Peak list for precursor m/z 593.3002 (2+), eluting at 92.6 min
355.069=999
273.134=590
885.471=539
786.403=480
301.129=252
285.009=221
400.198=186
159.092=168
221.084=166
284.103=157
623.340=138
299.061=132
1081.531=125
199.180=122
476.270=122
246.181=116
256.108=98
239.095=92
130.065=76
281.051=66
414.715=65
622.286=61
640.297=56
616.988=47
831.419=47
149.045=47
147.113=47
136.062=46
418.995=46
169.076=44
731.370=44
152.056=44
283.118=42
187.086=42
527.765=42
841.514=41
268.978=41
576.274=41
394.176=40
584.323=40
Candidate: NWVYFTEVK - 99%
Mods: none
Chemical formula: C58H80N12O15
Calculated mass: 1184.5866 Da
Precursor mass error: -0.6 ppm
Matched intensity: 50%
Cleavages seen: 6 of 8
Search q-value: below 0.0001
Residues whose order the peaks leave open: N1-W2, T6-E7
Fragment assignments: 147.113 -> y1+, 159.092 -> immonium W, 246.181 -> y2+, 273.134 -> a2+, 283.118 -> b2-H2O+, 284.103 -> b2-NH3+, 301.129 -> b2+, 400.198 -> b3+, 476.270 -> y4+, 527.765 -> y8-NH3++, 623.340 -> y5+, 786.403 -> y6+, 885.471 -> y7+

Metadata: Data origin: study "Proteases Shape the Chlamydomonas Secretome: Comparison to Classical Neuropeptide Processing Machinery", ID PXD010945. Species sampled: Chlamydomonas reinhardtii. Recorded for this sample: material: soluble secretome of mating gametes; extract: SDS-PAGE gel slice, tryptic digest. Protein cleavage by trypsin. Which instrument? Orbitrap Fusion.